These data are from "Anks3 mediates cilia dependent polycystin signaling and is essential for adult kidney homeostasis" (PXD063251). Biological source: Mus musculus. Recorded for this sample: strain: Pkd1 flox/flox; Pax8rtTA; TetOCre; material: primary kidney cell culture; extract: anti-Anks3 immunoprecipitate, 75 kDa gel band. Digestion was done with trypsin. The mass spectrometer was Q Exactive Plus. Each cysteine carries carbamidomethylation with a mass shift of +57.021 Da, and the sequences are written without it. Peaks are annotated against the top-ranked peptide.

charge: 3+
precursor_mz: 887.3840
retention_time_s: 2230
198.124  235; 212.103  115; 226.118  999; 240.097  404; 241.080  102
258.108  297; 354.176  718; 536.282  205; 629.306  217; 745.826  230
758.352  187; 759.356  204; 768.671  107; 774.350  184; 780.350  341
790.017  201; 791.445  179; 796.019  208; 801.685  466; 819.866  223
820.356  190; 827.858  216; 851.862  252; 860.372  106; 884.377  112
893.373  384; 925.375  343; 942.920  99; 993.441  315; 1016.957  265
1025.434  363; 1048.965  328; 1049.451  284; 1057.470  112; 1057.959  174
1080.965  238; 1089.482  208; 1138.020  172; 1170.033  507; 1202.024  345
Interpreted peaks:
m/z 893.37: y7
m/z 745.83: y13 2+
m/z 851.86: y15 2+
m/z 925.38: y16 2+
m/z 1025.43: y18 2+
m/z 1089.48: y19 2+
m/z 1202.02: y21 2+
m/z 801.69: y21 3+
m/z 258.11: b2
m/z 884.38: b16 2+
m/z 819.87: y15-CH4SO 2+
m/z 993.44: y18-CH4SO 2+
m/z 1057.47: y19-CH4SO 2+
m/z 1080.97: y19-NH3 2+
m/z 240.10: b2-H2O
m/z 241.08: b2-NH3
m/z 354.18: int(QPQ)
Interpretation: EQPQQTVM[Oxidation]PDHSQSASHM[Oxidation]ETTMK - 45%; else EQPQQTVM[Oxidation]PDHSQSASHMETTM[Oxidation]K - 45%
The site of the modification is ambiguous.
Protein match: THO complex subunit 5 homolog (Thoc5, Q8BKT7); Residues: 455-477; Species: Mus musculus; Observed mass: 2659.130 Da